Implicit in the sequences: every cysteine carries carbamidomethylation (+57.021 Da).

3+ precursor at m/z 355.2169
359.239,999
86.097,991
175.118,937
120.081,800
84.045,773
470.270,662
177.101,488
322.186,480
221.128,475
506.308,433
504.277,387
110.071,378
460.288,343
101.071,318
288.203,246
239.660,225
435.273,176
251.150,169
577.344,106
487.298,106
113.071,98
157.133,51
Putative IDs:
  ALHLAAQAIR: 0.99
Elemental formula: C47H82N16O12
Explained intensity: 71%
Bond coverage: 7 of 9
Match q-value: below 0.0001
Source protein: Acetyl-CoA acetyltransferase (yqeF, Q88E32)
Organism: Pseudomonas putida
Neutral mass: 1062.629 Da
Residues the ladder does not order: A1-H3
Matched peaks:
y1	175.118
y2	288.203
y3	359.239
y4	487.298
b3	322.186
b4	435.273
b5	506.308
b6	577.344
y4-NH3	470.270
a2	157.133
internal LH	251.150
immonium Q-NH3	84.045
immonium L/I	86.097
immonium Q	101.071
immonium H	110.071

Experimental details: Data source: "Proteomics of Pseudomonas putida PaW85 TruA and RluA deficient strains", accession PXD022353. Sampled organism(s): Pseudomonas putida KT2440. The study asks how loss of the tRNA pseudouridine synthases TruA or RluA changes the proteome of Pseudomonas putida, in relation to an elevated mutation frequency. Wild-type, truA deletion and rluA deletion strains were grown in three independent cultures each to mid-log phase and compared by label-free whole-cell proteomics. The sample: strain: PaW85 (KT2440 isogenic); material: whole cells; genotype: truA deletion; medium: M9 glucose + casamino acids; time: mid-log phase. The digestion used trypsin. Source instrument: LTQ Orbitrap XL.